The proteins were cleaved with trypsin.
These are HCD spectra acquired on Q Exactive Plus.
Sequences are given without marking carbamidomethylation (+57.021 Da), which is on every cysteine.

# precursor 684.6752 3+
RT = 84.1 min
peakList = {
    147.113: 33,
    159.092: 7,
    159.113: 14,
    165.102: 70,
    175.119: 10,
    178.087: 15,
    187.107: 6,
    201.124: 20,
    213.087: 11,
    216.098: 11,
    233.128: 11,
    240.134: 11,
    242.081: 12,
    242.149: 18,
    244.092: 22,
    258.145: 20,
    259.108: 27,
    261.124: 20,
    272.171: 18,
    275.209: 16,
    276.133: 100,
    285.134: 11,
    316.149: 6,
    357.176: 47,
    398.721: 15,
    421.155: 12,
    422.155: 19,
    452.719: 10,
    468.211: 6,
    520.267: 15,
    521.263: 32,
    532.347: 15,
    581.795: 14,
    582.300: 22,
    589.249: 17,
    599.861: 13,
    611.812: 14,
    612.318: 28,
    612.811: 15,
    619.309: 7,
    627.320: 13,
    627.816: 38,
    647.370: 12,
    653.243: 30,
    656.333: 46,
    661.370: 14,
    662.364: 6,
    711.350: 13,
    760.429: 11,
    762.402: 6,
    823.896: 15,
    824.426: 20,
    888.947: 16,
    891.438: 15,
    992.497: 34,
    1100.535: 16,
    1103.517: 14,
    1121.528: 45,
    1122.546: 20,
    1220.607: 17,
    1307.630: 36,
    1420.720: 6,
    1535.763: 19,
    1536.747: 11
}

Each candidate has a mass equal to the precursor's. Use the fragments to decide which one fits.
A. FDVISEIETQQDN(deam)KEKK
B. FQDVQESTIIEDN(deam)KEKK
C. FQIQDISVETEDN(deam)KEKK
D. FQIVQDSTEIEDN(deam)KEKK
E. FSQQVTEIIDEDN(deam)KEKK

Result: C, FQIQDISVETEDN(deam)KEKK. Totals of matched b and y ions: 5 for A, 8 for B, 14 for C, 8 for D and 6 for E.

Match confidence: 98%
Fragment annotation:
147.113 y1
259.108 b2-NH3
275.209 y2
276.133 b2
316.149 internal-DIS
357.176 internal-IQD
532.347 y4
647.370 y5
762.402 y6
823.896 y14-NH3 2+
888.947 y15 2+
891.438 y7
992.497 y8
1103.517 y9-H2O
1121.528 y9
1220.607 y10
1307.630 y11
1420.720 y12
1535.763 y13